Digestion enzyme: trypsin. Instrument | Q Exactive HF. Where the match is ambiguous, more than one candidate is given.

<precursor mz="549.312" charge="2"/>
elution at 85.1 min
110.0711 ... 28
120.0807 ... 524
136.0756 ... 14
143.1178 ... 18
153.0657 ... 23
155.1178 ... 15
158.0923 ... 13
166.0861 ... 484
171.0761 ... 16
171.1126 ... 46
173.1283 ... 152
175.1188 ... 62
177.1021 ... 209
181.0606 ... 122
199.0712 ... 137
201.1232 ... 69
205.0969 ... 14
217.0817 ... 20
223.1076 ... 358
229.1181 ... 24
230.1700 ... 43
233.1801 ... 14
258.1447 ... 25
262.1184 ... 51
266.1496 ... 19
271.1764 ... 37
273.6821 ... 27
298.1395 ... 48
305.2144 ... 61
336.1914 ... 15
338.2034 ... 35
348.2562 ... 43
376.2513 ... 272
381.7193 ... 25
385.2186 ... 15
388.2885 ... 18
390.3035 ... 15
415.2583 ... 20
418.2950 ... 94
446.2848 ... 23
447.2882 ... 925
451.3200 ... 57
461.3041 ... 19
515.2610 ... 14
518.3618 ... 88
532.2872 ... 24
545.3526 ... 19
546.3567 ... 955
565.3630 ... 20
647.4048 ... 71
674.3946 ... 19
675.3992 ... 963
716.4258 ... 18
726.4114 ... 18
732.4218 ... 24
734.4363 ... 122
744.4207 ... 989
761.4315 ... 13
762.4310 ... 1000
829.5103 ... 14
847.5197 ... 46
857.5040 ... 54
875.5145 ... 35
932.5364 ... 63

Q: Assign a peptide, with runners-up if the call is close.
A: [TMTpro]-AAVESLGF
How sure: 99%

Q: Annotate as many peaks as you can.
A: 120.08 (immonium F) | 143.12 (internal-AV-28) | 166.09 (y1) | 171.11 (internal-AV) | 173.13 (internal-SL-28) | 199.07 (internal-ES-18) | 201.12 (internal-SL) | 205.10 (y2-18) | 217.08 (internal-ES) | 223.11 (y2) | 229.12 (internal-VE) | 258.14 (internal-SLG) | 305.21 (intact tag) | 336.19 (y3) | 348.26 (a1) | 376.25 (b1) | 447.29 (b2) | 518.36 (a3) | 546.36 (b3) | 647.40 (a4) | 675.40 (b4) | 734.44 (a5) | 744.42 (b5-18) | 762.43 (b5) | 847.52 (a6) | 857.50 (b6-18) | 875.51 (b6) | 932.54 (b7)